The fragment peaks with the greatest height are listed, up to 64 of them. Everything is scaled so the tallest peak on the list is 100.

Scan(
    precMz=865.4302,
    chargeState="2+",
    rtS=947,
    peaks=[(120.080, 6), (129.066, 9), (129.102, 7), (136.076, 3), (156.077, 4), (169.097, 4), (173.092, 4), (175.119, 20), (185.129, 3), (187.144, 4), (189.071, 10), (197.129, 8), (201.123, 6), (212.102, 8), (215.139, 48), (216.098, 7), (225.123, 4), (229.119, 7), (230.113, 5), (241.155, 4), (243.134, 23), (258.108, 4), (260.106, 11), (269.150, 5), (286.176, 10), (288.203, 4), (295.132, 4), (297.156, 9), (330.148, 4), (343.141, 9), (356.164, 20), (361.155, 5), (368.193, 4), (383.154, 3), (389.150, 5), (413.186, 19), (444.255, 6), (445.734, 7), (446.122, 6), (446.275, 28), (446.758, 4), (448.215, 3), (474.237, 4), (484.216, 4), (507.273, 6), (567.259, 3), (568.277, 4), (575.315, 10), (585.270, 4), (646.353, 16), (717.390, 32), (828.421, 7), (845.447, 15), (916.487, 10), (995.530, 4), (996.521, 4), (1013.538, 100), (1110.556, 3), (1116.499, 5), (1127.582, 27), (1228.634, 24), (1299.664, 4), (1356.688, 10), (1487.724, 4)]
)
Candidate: EIMGATNPAQAAEGTIR
Assignment confidence: confident
Mods: none | Calculated monoisotopic mass: 1728.8465 Da | Neutral mass: 1728.846 Da
Fragment annotation:
int(GA)	129.066
int(PA)	169.097
int(AT)	173.092
y1	175.119
int(MG)	189.071
int(NP)	212.102
a2	215.139
int(TN)	216.098
b2-H2O	225.123
int(GAT)	230.113
b2	243.134
int(AEG)	258.108
int(MGA)	260.106
y2	288.203
int(PAQ)	297.156
b3-H2O	356.164
int(MGAT)	361.155
int(PAQA)	368.193
b4-H2O	413.186
y4	446.275
y10²⁺	507.273
int(PAQAAE)	568.277
y5	575.315
b6-H2O	585.270
y6	646.353
y7	717.390
y8-NH3	828.421
y8	845.447
y9	916.487
y10-H2O	995.530
y10-NH3	996.521
y10	1013.538
y11-NH3	1110.556
y11	1127.582
y12	1228.634
y13	1299.664
y14	1356.688
y15	1487.724

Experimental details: enzyme=trypsin. Note that the data were acquired on Q Exactive with HCD fragmentation.